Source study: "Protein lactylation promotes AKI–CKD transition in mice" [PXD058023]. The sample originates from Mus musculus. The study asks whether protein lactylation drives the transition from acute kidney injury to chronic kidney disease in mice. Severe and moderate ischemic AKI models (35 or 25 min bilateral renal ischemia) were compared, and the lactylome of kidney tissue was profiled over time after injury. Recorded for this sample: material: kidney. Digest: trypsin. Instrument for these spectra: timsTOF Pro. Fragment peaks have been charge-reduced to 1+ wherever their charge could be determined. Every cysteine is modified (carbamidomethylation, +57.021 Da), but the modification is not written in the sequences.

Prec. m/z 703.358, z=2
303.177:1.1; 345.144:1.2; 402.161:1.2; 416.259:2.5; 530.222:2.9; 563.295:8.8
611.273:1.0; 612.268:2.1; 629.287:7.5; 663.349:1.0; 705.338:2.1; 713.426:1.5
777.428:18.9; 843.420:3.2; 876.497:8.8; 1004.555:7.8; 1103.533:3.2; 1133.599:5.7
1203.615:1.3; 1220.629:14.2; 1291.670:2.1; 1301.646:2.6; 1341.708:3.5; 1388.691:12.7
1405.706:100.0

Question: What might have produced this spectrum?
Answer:
  NASEQVK(hib)M(ox)LQR - good, 90%

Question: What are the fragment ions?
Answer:
- y2, 303.18
- b4, 402.16
- y3, 416.26
- b5, 530.22
- y4, 563.30
- b6-H2O, 611.27
- b6-NH3, 612.27
- b6, 629.29
- y5-CH4SO, 713.43
- y5, 777.43
- b7, 843.42
- y6, 876.50
- y7, 1004.56
- b9, 1103.53
- y8, 1133.60
- y9, 1220.63
- y10, 1291.67
- parent, 1405.71

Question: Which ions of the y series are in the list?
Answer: y2, y3, y4, y5, y6, y7, y8, y9 and y10.